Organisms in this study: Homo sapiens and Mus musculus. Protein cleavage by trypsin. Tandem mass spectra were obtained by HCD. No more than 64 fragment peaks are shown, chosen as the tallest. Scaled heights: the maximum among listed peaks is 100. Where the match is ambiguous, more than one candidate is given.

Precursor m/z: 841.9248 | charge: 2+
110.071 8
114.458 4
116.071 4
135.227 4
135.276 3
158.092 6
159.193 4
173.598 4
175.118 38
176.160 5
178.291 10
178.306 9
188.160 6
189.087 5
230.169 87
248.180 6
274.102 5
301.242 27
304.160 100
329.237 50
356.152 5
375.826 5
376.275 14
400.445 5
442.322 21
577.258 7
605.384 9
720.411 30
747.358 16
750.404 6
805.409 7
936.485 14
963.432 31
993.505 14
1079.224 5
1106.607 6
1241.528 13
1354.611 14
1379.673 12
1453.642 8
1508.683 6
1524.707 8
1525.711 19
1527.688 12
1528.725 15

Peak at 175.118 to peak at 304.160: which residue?
That is a gap of 129.042, so it matches glutamate (E) (residue mass 129.043).

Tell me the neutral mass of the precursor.
1681.835 Da, found by subtracting 1.00728 from the m/z and multiplying the difference by 2.

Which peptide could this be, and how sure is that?
(+229.16)-VLYDSEGLSADER
P(correct): 0.99

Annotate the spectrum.
y2 (304.160); intact tag (230.169); b1 (329.237); y1 (175.118); y9 (963.432); b4 (720.411); a1 (301.242); b2 (442.322); y7 (747.358); y12 (1354.611); b7 (993.505); b6 (936.485); y11 (1241.528); b11 (1379.673); b3 (605.384); y5 (577.258); y1-NH3 (158.092); b8 (1106.607); int(SEG) (274.102)